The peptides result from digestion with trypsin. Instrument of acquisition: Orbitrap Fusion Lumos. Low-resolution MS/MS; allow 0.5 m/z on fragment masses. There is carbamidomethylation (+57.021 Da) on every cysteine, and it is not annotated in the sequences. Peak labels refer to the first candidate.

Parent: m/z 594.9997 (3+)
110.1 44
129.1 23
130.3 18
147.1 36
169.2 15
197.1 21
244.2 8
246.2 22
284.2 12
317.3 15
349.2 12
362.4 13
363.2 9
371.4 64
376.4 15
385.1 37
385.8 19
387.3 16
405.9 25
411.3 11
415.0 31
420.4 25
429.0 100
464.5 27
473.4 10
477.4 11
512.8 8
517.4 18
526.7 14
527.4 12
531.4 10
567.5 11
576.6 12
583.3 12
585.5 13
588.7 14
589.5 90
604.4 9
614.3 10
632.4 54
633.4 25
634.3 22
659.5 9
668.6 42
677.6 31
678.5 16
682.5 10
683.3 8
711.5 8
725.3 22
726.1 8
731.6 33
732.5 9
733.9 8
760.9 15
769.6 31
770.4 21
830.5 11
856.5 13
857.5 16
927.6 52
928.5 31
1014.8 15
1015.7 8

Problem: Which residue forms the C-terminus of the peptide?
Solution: Residue: lysine (K).

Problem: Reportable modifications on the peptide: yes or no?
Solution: No, none.

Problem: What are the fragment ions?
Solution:
- imm H, 110.1
- a1 or y1-H2O, 129.1
- y1, 147.1
- y2, 246.2
- y3, 317.3
- b7(2+), 429.0
- y9(2+), 464.5
- b8(2+), 477.4
- y5, 517.4
- b9(2+), 526.7
- b4, 531.4
- b10-H2O(2+) or y11-H2O(2+), 567.5
- y11(2+) or b10(2+), 576.6
- b5-H2O or y6-H2O, 614.3
- y6 or b5, 632.4
- b12-H2O(2+), 668.6
- b12(2+), 677.6
- y7, 731.6
- y7 iso1, 732.5
- b13(2+), 733.9
- b14(2+), 769.6
- y8, 830.5
- b7, 856.5
- y9, 927.6
- y9 iso1, 928.5
- y10, 1014.8
- y10 iso1, 1015.7

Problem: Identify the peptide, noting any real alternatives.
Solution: RVFQTHSPVVDSIAVK
Est. probability: 99%

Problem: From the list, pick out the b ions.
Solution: b4, b7, b8, b9, b12, b13 and b14.

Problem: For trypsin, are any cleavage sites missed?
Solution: Missed sites: 1, after R1.

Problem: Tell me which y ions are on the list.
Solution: y1, y2, y3, y5, y7, y8, y9 and y10.

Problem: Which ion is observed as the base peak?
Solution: That's b7(2+) at m/z 429.0, in other words the first 7 residues (RVFQTHS), charge 2+.